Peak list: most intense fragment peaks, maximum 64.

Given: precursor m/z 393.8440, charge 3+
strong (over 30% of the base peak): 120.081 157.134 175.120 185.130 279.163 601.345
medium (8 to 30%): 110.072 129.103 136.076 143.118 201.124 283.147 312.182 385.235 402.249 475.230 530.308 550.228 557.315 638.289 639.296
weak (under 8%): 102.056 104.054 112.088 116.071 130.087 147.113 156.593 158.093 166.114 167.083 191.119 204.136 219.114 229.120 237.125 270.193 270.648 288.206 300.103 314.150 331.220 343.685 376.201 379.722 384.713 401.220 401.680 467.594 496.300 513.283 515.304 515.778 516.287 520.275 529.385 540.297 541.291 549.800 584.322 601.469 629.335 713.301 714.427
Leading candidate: EMVETYDHR - 0.55
Precursor neutral mass: 1178.510 Da
Interpreted peaks: 175.120 = y1 | 136.076 = Y immonium | 110.072 = H immonium | 312.182 = y2 | 102.056 = a1 | 104.054 = M immonium | 112.088 = R-NH3 immonium | 401.680 = y6-H2O 2+ | 158.093 = y1-NH3 | 156.593 = y2 2+
Apparently also in the isolation window: ALAQNLR, charge 2, m/z 393.24; its peaks: 185.130 = b2 | 402.249 = y3 | 530.308 = y4 | 601.345 = y5 | 714.427 = y6

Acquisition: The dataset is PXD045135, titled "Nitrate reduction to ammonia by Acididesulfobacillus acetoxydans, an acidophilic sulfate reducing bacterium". The sample originates from Acididesulfobacillus acetoxydans. The digestion used trypsin. Acquired on Orbitrap Exploris 480 with HCD.